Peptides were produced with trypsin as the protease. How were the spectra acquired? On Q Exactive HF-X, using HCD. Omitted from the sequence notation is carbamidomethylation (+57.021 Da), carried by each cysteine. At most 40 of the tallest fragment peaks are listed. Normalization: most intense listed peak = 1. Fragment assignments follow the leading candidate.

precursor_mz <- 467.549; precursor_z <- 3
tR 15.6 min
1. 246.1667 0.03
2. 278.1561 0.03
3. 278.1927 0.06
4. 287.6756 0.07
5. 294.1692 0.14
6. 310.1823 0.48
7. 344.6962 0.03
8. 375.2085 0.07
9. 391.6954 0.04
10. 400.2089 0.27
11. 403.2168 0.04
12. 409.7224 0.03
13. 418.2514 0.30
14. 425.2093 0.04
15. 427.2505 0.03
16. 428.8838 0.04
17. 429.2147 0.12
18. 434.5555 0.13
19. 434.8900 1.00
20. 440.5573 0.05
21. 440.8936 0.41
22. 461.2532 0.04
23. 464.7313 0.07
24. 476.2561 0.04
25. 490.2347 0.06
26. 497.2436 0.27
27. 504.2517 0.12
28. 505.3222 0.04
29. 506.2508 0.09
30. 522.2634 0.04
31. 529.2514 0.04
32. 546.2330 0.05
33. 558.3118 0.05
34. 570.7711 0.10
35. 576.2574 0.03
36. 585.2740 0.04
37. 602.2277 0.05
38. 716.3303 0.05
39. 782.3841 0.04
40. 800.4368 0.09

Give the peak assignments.
310.1823 y2 | 425.2093 y3 | 294.1692 y4++ | 400.2089 y6++ | 464.7313 y7++ | 529.2514 y8++ | 602.2277 b4 | 546.2330 b8++ | 782.3841 y6-NH3 | 391.6954 y6-NH3++ | 570.7711 y9-H3PO4++ | 246.1667 b2-H3PO4 | 375.2085 b3-H3PO4 | 504.2517 b4-H3PO4 | 716.3303 b6-H3PO4 | 497.2436 b8-H3PO4++ | 434.8900 p-H3PO4+++ | 278.1561 internal-DR(+6.02) | 490.2347 internal-PDR(+6.02)D

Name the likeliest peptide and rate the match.
R(+6.02)T(+79.97)EEPDR(+6.02)DER(+6.02)
Estimated confidence: very strong, 99%
Other candidates: nothing close

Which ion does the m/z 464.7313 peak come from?
The peak at m/z 464.7313 is the ion y7++, which here means the last 7 residues (EPDRDER), charge 2+.